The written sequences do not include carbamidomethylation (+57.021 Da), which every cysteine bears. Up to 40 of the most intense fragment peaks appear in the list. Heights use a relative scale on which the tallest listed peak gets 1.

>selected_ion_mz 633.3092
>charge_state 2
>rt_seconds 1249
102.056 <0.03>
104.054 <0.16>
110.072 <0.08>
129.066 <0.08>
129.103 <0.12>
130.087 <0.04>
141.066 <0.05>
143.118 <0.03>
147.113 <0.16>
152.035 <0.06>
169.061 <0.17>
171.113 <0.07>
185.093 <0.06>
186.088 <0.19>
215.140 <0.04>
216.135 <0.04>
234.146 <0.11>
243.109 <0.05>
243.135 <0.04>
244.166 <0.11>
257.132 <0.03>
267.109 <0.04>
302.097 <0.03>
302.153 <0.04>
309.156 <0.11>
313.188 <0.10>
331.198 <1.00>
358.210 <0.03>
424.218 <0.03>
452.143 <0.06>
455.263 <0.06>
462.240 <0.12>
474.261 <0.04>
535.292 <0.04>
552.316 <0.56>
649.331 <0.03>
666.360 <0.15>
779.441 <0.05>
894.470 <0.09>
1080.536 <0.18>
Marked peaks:
m/z 147.113: y_1
m/z 244.166: y_2
m/z 358.210: y_3
m/z 455.263: y_4
m/z 552.316: y_5
m/z 666.360: y_6
m/z 779.441: y_7
m/z 894.470: y_8
m/z 1080.536: y_10
m/z 186.088: b_2
m/z 243.109: b_3
m/z 129.103: y_1-H2O
m/z 130.087: y_1-NH3
m/z 535.292: y_5-NH3
m/z 649.331: y_6-NH3
m/z 169.061: b_2-NH3
m/z 302.097: int(GED)
m/z 309.156: int(NPP)
m/z 102.056: imm E
Putative peptide: GQGEDINPPNPK (very high, 99%)
PTMs: none; Calculated mass: 1264.6048 Da; Precursor error: -0.7 ppm; Matched intensity: 49%; Protein: NAD-dependent epimerase/dehydratase domain-containing protein (FUG_LOCUS103947, A0A2H3FID5); Residues: 125-136; Neutral mass: 1264.604 Da; Residues whose order the peaks leave open: G1-Q2

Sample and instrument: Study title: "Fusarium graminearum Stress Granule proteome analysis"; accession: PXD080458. The analysed material came from Fusarium graminearum. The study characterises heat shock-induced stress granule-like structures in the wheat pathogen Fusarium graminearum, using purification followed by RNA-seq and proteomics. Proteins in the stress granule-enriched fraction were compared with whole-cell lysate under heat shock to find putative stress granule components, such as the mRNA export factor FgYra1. Sample details: extract: stress granule-enriched fraction. Proteins were cut into peptides with trypsin. Source instrument: Q Exactive.